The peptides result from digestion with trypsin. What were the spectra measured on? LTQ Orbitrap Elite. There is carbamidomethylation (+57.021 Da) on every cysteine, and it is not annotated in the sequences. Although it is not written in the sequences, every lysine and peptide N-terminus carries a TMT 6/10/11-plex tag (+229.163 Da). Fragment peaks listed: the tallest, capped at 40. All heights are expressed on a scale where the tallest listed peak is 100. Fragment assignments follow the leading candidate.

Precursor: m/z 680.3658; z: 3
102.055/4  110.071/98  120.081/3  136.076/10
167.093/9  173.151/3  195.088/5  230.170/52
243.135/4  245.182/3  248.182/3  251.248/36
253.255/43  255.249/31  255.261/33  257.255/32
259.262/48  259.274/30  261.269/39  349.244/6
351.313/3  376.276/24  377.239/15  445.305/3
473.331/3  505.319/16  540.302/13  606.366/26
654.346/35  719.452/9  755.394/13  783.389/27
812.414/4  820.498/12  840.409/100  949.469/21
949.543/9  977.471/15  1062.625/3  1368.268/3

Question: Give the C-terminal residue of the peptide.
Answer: K (lysine).

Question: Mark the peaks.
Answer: 376.28 is y1 +K, 505.32 is y2 +E, 606.37 is y3 +T, 719.45 is y4 +L, 820.50 is y5 +T, 949.54 is y6 +E, 1062.63 is y7 +L, 377.24 is b1 +F, 540.30 is b2 +Y, 654.35 is b3 +N, 783.39 is b4 +E, 840.41 is b5 +G, 977.47 is b6 +H, 349.24 is a1, 755.39 is a4, 812.41 is a5, 949.47 is a6, 167.09 is GH-CO internal, 195.09 is GH internal, 243.14 is LE internal, 102.06 is E immonium, 110.07 is H immonium, 120.08 is F immonium, 136.08 is Y immonium, 230.17 is cleaved tag

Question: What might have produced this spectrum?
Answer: FYNEGHLETLTEK (confident)

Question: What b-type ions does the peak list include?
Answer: b1, b2, b3, b4, b5 and b6.

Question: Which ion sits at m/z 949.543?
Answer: The signal at m/z 949.543 corresponds to y6, namely the last 6 residues (ETLTEK), charge 1+.

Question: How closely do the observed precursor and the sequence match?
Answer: Compared with the calculated m/z (680.3665), the error amounts to -1.0 ppm.

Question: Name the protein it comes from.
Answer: Ca2+-transporting ATPase (MGAL_10B020702, A0A8B6G8Y5), residues 96 to 108.